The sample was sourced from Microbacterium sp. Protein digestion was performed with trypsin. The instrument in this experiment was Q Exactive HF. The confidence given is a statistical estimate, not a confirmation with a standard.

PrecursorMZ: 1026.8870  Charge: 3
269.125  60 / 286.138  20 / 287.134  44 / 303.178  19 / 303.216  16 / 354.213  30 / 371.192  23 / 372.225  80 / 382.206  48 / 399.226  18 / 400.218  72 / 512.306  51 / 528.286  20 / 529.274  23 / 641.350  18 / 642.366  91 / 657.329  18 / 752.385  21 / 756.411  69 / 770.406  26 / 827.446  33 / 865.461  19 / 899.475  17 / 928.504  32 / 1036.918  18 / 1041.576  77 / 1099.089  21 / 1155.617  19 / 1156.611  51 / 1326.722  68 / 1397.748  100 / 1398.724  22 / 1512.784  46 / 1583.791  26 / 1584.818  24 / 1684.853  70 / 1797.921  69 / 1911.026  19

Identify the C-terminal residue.
Arginine (R).

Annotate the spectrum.
y3 +GAR (303.18) | y6 +PNK (642.37) | y7 +N (756.41) | y8 +A (827.45) | y9 +T (928.50) | y10 +L (1041.58) | y11 +D (1156.61) | y13 +GL (1326.72) | y14 +A (1397.75) | y15 +D (1512.78) | y16 +A (1583.79) | y17 +T (1684.85) | y18 +L (1797.92) | y18^2 (899.48) | y19 +L (1911.03) | b4 (287.13) | b5 +I (400.22) | b6 +Q (528.29) | b7 +E (657.33) | b8 +L (770.41) | b4-18 (269.13) | b5-18 (382.21) | b8-18 (752.39) | b9-18 (865.46) | a5 (372.23) | internal-DAV (286.14) | internal-IQE (371.19) | internal-LDAV (399.23)

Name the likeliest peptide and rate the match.
#1 AGTGIQELLDAVLLTADAGLDLTANPNKGAR | 99%

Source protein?
Translation initiation factor IF-2 (infB, A0AAD4A005, Microbacterium maritypicum), residues 564 to 594.

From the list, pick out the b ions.
b4, b5, b6, b7 and b8.

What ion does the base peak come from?
Peak at m/z 1397.748, assigned y14: the last 14 residues (AGLDLTANPNKGAR), charge 1+.

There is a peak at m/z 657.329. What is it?
Peak m/z 657.329 -> b7: the first 7 residues (AGTGIQE), charge 1+.